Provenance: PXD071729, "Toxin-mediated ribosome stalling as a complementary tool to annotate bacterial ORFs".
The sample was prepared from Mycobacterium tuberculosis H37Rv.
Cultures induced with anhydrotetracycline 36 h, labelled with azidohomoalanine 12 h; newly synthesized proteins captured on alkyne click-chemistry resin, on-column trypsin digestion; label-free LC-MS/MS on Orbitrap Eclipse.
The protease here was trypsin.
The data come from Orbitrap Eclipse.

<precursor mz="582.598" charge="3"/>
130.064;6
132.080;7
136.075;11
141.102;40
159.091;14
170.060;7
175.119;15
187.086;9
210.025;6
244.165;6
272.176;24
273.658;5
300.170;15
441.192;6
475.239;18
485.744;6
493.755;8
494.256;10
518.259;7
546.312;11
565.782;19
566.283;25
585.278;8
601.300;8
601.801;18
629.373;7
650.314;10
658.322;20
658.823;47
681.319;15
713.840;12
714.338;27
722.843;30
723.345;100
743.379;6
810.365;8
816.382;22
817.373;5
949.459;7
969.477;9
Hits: {"IHGGYGYSTEYDVER": "90%"}
PTMs: none; Theoretical neutral mass: 1744.7693 Da; Share of listed intensity explained: 11%; Backbone bonds with an ion: 5 of 14; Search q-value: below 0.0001; Source protein: Probable acyl-CoA dehydrogenase FadE3 (fadE3, P96397); Residues: 342-356; Species: Mycobacterium tuberculosis; Neutral mass: 1744.772 Da; Order taken from the database: I1-G6, Y7-T9, D12-E14
Explained peaks: imm. Y (136.075), y1 (175.119), y4 (518.259), b6 (585.278), y5 (681.319), y6 (810.365), b8-H2O (817.373)